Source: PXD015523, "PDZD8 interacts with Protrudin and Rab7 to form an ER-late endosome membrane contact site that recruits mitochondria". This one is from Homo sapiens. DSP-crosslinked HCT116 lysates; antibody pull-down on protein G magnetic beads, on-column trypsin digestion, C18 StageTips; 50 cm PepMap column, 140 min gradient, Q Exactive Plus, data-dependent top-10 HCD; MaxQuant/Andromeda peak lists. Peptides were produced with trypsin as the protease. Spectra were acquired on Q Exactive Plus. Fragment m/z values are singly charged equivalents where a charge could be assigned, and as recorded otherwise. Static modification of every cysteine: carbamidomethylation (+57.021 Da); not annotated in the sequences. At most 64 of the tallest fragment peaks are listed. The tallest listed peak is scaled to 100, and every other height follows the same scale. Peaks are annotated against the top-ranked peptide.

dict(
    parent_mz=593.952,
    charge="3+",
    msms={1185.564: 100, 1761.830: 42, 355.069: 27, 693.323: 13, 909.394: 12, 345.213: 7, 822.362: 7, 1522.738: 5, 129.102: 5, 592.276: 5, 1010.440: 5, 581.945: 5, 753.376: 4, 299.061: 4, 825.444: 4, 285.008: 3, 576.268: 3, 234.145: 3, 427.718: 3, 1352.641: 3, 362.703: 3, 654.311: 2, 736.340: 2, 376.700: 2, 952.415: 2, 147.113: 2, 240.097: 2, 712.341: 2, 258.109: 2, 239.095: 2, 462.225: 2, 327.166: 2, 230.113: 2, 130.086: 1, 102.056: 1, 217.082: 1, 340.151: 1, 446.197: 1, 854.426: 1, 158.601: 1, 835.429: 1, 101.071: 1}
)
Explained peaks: 147.113: y1; 345.213: y3; 592.276: y5; 693.323: y6; 822.362: y7; 909.394: y8; 1010.440: y9; 1352.641: y12; 712.341: y13 2+; 1522.738: y14; 258.109: b2; 129.102: y1-H2O; 130.086: y1-NH3; 446.197: y8-H2O 2+; 240.097: b2-H2O; 340.151: b3-NH3; 654.311: b6-NH3; 327.166: b6-H2O 2+; 753.376: b7-NH3; 376.700: b7-H2O 2+; 854.426: b8-NH3; 427.718: b8-NH3 2+; 101.071: a1; 230.113: a2; 102.056: E immonium
Peptide: QEVAKDVTSETSCPTK
Confidence in the match: 99%
Modified residues: only the fixed ones | Theoretical neutral mass: 1778.8356 Da | Organism: Homo sapiens | Neutral mass: 1778.834 Da